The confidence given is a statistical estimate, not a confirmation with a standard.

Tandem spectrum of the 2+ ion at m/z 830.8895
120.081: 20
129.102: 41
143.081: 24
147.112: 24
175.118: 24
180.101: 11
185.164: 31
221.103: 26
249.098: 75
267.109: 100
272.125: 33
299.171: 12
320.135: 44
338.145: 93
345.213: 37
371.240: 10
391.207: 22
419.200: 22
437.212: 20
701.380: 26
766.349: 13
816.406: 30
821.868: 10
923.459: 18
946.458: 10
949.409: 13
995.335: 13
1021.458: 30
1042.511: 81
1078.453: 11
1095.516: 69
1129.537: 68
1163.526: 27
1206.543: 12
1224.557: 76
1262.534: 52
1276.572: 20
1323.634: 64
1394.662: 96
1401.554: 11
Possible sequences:
  AAELM[+15.9949]SPEN[+0.9840]GGLEPTK: secure, 99%
Calculated monoisotopic mass: 1659.7662 Da
Share of listed intensity explained: 27%
Bonds covered: 9 of 15
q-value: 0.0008
Organism: Sordaria macrospora
Neutral mass: 1659.764 Da
Residues the ladder does not order: P7-E8, G10-E13, P14-T15
Annotation:
120.081: 20 (?)
129.102: 41 (y_1-H2O)
143.081: 24 (b_2)
147.112: 24 (y_1)
175.118: 24 (?)
180.101: 11 (?)
185.164: 31 (?)
221.103: 26 (?)
249.098: 75 (?)
267.109: 100 (?)
272.125: 33 (b_3)
299.171: 12 (?)
320.135: 44 (?)
338.145: 93 (?)
345.213: 37 (y_3)
371.240: 10 (?)
391.207: 22 (?)
419.200: 22 (?)
437.212: 20 (?)
701.380: 26 (y_7)
766.349: 13 (?)
816.406: 30 (y_8)
821.868: 10 (?)
923.459: 18 (?)
946.458: 10 (?)
949.409: 13 (?)
995.335: 13 (?)
1021.458: 30 (?)
1042.511: 81 (y_10)
1078.453: 11 (?)
1095.516: 69 (?)
1129.537: 68 (y_11)
1163.526: 27 (?)
1206.543: 12 (?)
1224.557: 76 (?)
1262.534: 52 (?)
1276.572: 20 (y_12)
1323.634: 64 (?)
1394.662: 96 (?)
1401.554: 11 (?)

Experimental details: The sample derives from Sordaria macrospora. Experimental condition: strain: R19027 (wild type); genotype: wild type; genome: PRJNA391581; material: mycelium; time: 7 days; medium: BMM liquid medium; method: trypsin digestion, pH 8. The proteins had been digested by trypsin.